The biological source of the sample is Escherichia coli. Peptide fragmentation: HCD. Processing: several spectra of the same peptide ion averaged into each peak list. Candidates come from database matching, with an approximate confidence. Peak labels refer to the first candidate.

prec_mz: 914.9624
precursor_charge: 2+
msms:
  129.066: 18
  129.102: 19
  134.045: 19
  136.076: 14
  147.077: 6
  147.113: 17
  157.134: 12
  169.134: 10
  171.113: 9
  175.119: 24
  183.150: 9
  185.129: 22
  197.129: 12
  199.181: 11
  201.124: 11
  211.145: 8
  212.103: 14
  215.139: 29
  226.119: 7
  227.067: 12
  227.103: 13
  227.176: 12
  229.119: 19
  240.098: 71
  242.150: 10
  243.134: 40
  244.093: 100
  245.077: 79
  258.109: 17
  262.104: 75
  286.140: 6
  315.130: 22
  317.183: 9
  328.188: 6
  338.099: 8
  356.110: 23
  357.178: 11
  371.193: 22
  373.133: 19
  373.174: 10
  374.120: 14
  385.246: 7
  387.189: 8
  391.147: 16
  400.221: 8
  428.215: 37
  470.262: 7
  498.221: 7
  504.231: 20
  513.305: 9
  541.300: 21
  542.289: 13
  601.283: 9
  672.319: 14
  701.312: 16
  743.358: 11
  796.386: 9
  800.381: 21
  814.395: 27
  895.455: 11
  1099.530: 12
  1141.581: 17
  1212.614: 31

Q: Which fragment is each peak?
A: y1+ +D at 134.045 | y2+ +Q at 262.104 | y3+ +E at 391.147 | y4+ +L at 504.231 | b2+ +IA at 185.129 | b4+ +DQ at 428.215 | b5+ +I at 541.300 | b7+ +SD at 743.358 | b8+ +A at 814.395 | b11+ +VLD at 1141.581 | b12+ +A at 1212.614 | y2-H2O+ at 244.093 | y2-NH3+ at 245.077 | y3-H2O+ at 373.133 | y3-NH3+ at 374.120 | b8-H2O+ at 796.386 | b9-H2O+ at 895.455 | a2+ at 157.134 | a4+ at 400.221 | a5+ at 513.305 | int. AV at 171.113 | int. IL-CO at 199.181 | int. IS at 201.124 | int. LE-CO at 215.139 | int. IL at 227.176 | int. LD at 229.119 | int. EQ-H2O at 240.098 | int. QI at 242.150 | int. LE at 243.134 | int. EQ at 258.109 | int. DAV at 286.140 | int. ADQ at 315.130 | int. VLD at 328.188 | int. DQI at 357.178 | int. LEQ at 371.193 | int. SDAV at 373.174 | int. ISDA at 387.189

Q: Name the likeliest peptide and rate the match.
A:
#1 IADQISDAVLDAILEQD, 99%